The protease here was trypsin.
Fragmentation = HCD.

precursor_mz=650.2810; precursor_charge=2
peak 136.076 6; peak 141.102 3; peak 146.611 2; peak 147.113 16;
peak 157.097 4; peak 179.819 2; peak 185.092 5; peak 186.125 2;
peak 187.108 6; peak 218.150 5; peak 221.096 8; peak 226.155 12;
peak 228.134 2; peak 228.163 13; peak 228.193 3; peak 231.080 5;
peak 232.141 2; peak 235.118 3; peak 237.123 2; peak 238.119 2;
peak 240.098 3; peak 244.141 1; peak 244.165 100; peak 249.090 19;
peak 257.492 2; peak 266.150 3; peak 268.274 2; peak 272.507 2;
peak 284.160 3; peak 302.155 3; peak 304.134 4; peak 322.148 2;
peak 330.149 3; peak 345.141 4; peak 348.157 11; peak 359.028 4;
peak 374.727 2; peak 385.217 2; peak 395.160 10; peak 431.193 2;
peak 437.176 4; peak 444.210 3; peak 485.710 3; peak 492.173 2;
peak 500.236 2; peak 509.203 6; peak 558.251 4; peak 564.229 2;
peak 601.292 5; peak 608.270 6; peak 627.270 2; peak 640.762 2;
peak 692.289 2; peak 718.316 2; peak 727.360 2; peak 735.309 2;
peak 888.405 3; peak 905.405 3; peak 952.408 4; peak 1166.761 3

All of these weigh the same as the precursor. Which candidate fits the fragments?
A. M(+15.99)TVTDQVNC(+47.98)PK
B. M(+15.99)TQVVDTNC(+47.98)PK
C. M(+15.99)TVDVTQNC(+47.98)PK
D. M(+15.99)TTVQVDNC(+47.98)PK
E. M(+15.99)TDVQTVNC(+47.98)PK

Chosen: A (M(+15.99)TVTDQVNC(+47.98)PK). The number of matched b and y ions is 11 for A, 6 for B, 8 for C, 6 for D and 8 for E.

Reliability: 90%
Peak annotations:
147.113: y1
244.165: y2
395.160: y3
509.203: y4
608.270: y5
952.408: y8
249.090: b2
348.157: b3
564.229: b5
692.289: b6
905.405: b8
226.155: y2-H2O
492.173: y4-NH3
185.092: b2-CH4SO
231.080: b2-H2O
284.160: b3-CH4SO
330.149: b3-H2O
431.193: b4-H2O
500.236: b5-CH4SO
727.360: b7-CH4SO
221.096: a2
228.134: int QV
345.141: int TDQ
444.210: int VTDQ